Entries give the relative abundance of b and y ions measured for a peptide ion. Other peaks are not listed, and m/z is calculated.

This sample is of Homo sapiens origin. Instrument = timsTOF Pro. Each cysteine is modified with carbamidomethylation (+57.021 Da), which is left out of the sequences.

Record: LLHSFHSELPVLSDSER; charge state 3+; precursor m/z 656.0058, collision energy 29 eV
364.234=37% (b3)
391.194=30% (y3)
403.206=31% (y7²⁺)
411.716=33% (b7²⁺)
451.733=38% (y8²⁺)
476.238=50% (b8²⁺)
508.275=30% (y9²⁺)
532.780=80% (b9²⁺)
581.306=46% (b10²⁺)
593.253=45% (y5)
630.840=51% (b11²⁺)
706.337=70% (y6)
735.394=40% (b6)
801.892=32% (y14²⁺)
805.405=27% (y7)
870.421=77% (y15²⁺)
902.458=100% (y8)
926.963=23% (y16²⁺)
951.468=43% (b8)
1015.542=44% (y9)
1064.552=50% (b9)

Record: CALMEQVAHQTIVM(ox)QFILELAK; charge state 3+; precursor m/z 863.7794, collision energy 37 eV
232.075=12% (b2)
331.234=72% (y3)
345.159=100% (b3)
460.277=39% (y4)
476.200=36% (b4)
554.807=21% (y9²⁺)
573.361=32% (y5)
604.341=24% (y10²⁺)
605.242=46% (b5)
660.883=65% (y11²⁺)
691.831=70% (b12²⁺)
733.301=11% (b6)
741.366=55% (b13²⁺)
832.369=49% (b7)
833.513=36% (y7)
843.966=32% (y14²⁺)
878.913=18% (b15²⁺)
879.485=39% (y15²⁺)
903.406=29% (b8)
961.572=29% (y8)
993.048=23% (y17²⁺)
1057.569=25% (y18²⁺)
1065.531=21% (b18²⁺)
1108.607=10% (y9)
1123.090=42% (y19²⁺)
1179.632=45% (y20²⁺)
1207.676=17% (y10)
1269.571=16% (b11)
1382.656=11% (b12)
1481.724=27% (b13)

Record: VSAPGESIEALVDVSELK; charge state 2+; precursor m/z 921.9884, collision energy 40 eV
260.197=73% (y2)
389.239=35% (y3)
476.271=55% (y4)
541.262=100% (b6)
575.340=66% (y5)
628.294=27% (b7)
690.367=90% (y6)
741.378=36% (b8)
789.435=43% (y7)
870.420=37% (b9)
902.519=55% (y8)
973.556=26% (y9)
1102.599=44% (y10)
1153.610=36% (b12)
1215.683=15% (y11)
1268.637=42% (b13)
1367.705=54% (b14)

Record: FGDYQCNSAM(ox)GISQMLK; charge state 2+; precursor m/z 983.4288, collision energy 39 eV
260.197=37% (y2)
320.124=52% (b3)
391.237=35% (y3)
483.187=19% (b4)
519.296=34% (y4)
606.328=100% (y5)
611.246=54% (b5)
771.277=62% (b6)
776.433=57% (y7)
885.320=44% (b7)
994.506=36% (y9)
1043.389=31% (b9)
1081.538=76% (y10)
1195.581=6% (y11)
1360.530=28% (b12)
1483.670=18% (y13)
1575.620=6% (b14)